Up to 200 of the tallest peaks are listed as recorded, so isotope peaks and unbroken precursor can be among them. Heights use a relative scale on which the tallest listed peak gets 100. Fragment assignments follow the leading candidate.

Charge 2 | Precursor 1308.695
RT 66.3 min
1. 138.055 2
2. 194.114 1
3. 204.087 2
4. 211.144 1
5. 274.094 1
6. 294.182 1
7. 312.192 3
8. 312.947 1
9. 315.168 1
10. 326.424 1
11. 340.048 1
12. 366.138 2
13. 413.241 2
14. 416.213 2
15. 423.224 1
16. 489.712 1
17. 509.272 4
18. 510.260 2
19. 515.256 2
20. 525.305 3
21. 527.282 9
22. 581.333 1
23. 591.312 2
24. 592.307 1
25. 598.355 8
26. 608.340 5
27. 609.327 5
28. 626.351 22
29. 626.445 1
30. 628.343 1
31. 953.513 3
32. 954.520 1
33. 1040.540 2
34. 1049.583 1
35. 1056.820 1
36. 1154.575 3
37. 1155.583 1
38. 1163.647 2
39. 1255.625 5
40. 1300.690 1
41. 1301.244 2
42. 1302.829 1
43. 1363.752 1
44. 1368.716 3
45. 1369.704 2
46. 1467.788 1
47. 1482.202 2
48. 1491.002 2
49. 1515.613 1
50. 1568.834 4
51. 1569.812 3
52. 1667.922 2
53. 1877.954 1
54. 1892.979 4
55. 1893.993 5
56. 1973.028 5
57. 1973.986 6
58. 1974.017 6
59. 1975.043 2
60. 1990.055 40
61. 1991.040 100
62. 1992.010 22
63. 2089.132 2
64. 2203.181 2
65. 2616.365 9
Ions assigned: 211.144 internal PI | 294.182 b3-H2O | 312.192 b3 | 315.168 internal TNV | 413.241 b4 | 416.213 internal LTNS | 423.224 internal VPPE | 509.272 b5-H2O | 510.260 b5-NH3 | 515.256 y4 | 525.305 internal PITNV | 527.282 b5 | 598.355 a6 | 608.340 b6-H2O | 609.327 b6-NH3 | 626.351 b6 | 628.343 y5 | 953.513 y8 | 954.520 y8 M+1 | 1040.540 y9 | 1154.575 y10 | 1155.583 y10 M+1 | 1255.625 y11 | 1368.716 y12 | 1467.788 y13 | 1568.834 y14 | 1667.922 y15 | 1973.028 y18-H2O | 1974.017 y18-H2O M+1 | 1991.040 y18
Peptide call: TPITNVPPEVTVLTNSPVELREPN
Posterior probability: 99%
Alternative assignments: none found
Mods: none
Chemical formula: C115H190N30O39
Monoisotopic mass: 2615.3806 Da
Bond coverage: 14 of 23
Protein match: HLA class II histocompatibility antigen, DR alpha chain (HLA-DRA, P01903)
Protein positions: 105-128
Observed mass: 2615.375 Da
Order not shown by the fragments: T1-I3, P7-E9, P17-E19, R21-N24

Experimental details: Species: Homo sapiens. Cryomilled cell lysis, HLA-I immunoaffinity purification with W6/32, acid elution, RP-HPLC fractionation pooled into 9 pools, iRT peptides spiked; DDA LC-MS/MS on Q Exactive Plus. Sample details: strain: C1R.B*07:02; material: B-lymphoblastoid cells; genotype: transfected with HLA-B*07:02; treatment: uninfected; extract: HLA class I peptides immunopurified with W6/32 antibody; fraction: pool 7. The workflow contained no protease digestion step.